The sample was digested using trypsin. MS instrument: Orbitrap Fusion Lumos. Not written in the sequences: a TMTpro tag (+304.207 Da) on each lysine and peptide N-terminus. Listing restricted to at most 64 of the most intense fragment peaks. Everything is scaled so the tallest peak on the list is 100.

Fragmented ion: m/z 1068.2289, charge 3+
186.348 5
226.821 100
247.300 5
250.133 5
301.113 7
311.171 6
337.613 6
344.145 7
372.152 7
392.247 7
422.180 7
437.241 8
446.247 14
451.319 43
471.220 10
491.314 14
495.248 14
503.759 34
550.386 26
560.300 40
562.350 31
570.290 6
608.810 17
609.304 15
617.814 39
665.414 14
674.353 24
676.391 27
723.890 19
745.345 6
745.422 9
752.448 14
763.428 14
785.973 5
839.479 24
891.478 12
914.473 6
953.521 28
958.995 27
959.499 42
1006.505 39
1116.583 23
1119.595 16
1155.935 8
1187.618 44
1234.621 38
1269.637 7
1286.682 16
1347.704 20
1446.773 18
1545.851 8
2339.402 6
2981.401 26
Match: SVANSQDIDLVVDANAVAYNSSDVK (99%)
Modifications: only the fixed ones; Elemental formula: C125[13C]14H226N32[15N]4O49; Precursor mass error: -0.1 ppm; Share of listed intensity explained: 50%; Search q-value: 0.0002; Order not shown by the fragments: D13-A16
Peak labels: 301.113 int. DAN | 344.145 int. DID | 372.152 int. DANA | 392.247 b1 | 451.319 y1 | 491.314 b2 | 550.386 y2 | 562.350 b3 | 665.414 y3 | 676.391 b4 | 745.422 b5-H2O | 752.448 y4 | 763.428 b5 | 839.479 y5 | 891.478 b6 | 953.521 y6 | 1006.505 b7 | 1116.583 y7 | 1119.595 b8 | 1187.618 y8 | 1234.621 b9 | 1286.682 y9 | 1347.704 b10 | 1446.773 b11 | 1545.851 b12